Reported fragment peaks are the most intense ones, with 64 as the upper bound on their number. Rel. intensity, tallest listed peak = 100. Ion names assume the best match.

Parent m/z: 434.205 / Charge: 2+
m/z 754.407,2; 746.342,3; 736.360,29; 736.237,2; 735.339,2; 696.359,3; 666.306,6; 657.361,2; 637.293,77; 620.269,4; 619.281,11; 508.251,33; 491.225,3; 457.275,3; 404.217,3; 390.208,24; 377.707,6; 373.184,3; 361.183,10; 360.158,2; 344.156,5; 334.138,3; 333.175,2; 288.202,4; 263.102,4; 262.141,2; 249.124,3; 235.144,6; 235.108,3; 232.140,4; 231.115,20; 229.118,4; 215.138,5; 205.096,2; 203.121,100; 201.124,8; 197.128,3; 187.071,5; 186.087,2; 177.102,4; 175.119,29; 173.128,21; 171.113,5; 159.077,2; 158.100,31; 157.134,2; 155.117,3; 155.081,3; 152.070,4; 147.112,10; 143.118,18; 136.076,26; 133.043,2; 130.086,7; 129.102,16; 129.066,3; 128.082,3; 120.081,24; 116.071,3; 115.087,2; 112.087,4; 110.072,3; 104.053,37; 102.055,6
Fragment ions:
y1 175.119
y3 361.183
y4 508.251
y5 637.293
y6 736.360
b2 231.115
b3 360.158
y3-17 344.156
y4-17 491.225
y5-18 619.281
y5-17 620.269
a2 203.121
int. GE-28 159.077
int. FG-28 177.102
int. GE 187.071
int. VE-28 201.124
int. FG 205.096
int. VE 229.118
int. EFG 334.138
imm E 102.055
imm M 104.053
imm R-17 112.087
imm F 120.081
Top candidate: MVEFGER
P(correct): 99%
Theoretical neutral mass: 866.3956 Da
Intensity explained: 62%
Backbone bonds with an ion: 5 of 6
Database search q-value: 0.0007
Stretches of unproven order: G5-E6

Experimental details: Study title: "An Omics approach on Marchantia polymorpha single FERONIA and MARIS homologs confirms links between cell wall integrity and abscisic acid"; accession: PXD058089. The sample material stems from Marchantia polymorpha. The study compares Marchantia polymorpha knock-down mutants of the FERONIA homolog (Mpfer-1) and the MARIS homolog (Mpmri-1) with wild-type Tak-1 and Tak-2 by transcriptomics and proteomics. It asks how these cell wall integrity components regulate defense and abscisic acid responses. The protein sample was treated with trypsin for digestion. Fragment spectra were generated by HCD and measured on Q Exactive Plus.